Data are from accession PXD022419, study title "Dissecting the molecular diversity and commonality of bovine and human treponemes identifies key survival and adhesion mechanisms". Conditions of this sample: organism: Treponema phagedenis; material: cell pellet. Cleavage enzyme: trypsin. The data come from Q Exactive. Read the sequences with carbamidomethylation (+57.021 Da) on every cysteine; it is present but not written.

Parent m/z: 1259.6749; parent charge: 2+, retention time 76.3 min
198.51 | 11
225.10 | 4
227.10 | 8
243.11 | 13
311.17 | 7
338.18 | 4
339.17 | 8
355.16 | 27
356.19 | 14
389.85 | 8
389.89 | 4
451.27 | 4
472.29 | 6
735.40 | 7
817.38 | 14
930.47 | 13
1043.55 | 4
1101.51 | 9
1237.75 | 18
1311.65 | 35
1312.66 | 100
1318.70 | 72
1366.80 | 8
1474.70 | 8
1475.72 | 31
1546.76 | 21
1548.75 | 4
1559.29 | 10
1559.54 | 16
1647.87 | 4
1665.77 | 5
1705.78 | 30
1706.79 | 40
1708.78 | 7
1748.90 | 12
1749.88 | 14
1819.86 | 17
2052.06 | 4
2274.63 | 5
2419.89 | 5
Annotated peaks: 1318.70 is y(12) | 1647.87 is y(15) | 1748.90 is y(16) | 243.11 is b(2) | 356.19 is b(3) | 225.10 is b(2)-H2O | 338.18 is b(3)-H2O | 339.17 is b(3)-NH3 | 451.27 is b(4)-H2O
Proposed sequence: QNILTTVTDTLPSAAQYQAILEK (confidence 60%)
Measured neutral mass: 2517.335 Da